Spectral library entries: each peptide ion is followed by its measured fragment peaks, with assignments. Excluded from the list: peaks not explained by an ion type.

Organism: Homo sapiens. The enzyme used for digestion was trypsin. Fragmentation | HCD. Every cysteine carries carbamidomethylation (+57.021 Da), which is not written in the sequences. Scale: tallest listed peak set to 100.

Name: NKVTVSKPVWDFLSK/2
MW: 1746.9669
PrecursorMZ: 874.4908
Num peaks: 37
120.081 8 imm. F
129.102 57 y1-H2O
130.086 6 y1-NH3
147.112 15 y1
201.123 5 internal VT
216.134 16 y2-H2O
225.134 7 b2-H2O
226.118 48 b2-NH3
234.145 42 y2
243.145 62 b2
324.201 27 b3-H2O
325.186 19 b3-NH3
342.213 75 b3
347.227 15 y3
425.251 14 b4-H2O
443.269 27 b4
494.297 36 y4
498.232 7 internal PVWD
524.318 16 b5-H2O
542.332 35 b5
609.325 16 y5
629.357 15 b6
645.301 12 internal PVWDF
703.889 6 y12(2+)
753.413 20 y13(2+)
757.461 25 b7
795.398 16 y6
865.991 28 precursor-NH3(2+)
973.517 12 y8-H2O
991.523 100 y8
1119.612 21 y9
1206.649 50 y10
1207.657 55 y10+i
1254.674 14 b11
1305.710 25 y11
1406.769 84 y12
1505.830 32 y13
Reliability: 99%

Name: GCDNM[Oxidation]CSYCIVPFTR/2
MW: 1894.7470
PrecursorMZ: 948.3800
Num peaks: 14
133.044 1 imm. C(cam)
136.076 2 imm. Y
175.120 5 y1
218.060 2 b2
377.112 1 internal DNM[Oxidation]
503.255 5 y4-NH3
520.289 100 y4
594.165 3 b5
619.353 16 y5
732.441 5 y6
892.469 11 y7
1055.534 6 y8
1142.564 8 y9
1302.609 9 y10
Reliability: 99%

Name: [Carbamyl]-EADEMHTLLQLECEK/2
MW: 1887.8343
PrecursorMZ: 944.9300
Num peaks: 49
101.071 8 imm. Q
102.055 36 imm. E
110.071 100 imm. H
129.102 38 y1-H2O
130.086 33 y1-NH3
133.043 25 imm. C(cam)
145.061 16 a1
147.113 38 y1
173.056 64 b1
215.139 9 internal TL
239.114 26 internal HT
241.110 7 internal MH-CO
242.150 19 internal LQ
244.093 14 b2
245.077 23 internal DE
258.145 38 y2-H2O
262.086 17 internal EC-CO
269.106 12 internal MH
272.071 7 internal EC-H2O
276.156 20 y2
290.080 21 internal EC
298.104 11 internal ADE-H2O
316.114 39 internal ADE
352.199 7 internal HTL
355.235 8 internal LLQ
359.120 27 b3
370.155 9 internal MHT
371.192 6 internal QLE
403.166 10 internal LEC
419.160 9 y3-NH3
436.186 73 y3
456.282 10 internal TLLQ
488.163 28 b4
547.217 17 y4-H2O
565.229 30 y4
678.312 33 y5
756.262 22 b6
788.362 11 y6-H2O
789.343 10 y6-NH3
806.371 18 y6
839.301 11 b7-H2O
857.311 17 b7
919.458 19 y7
952.383 15 b8-H2O
970.395 17 b8
1032.538 23 y8
1083.481 11 b9
1133.590 24 y9
1270.637 10 y10
Reliability: 99%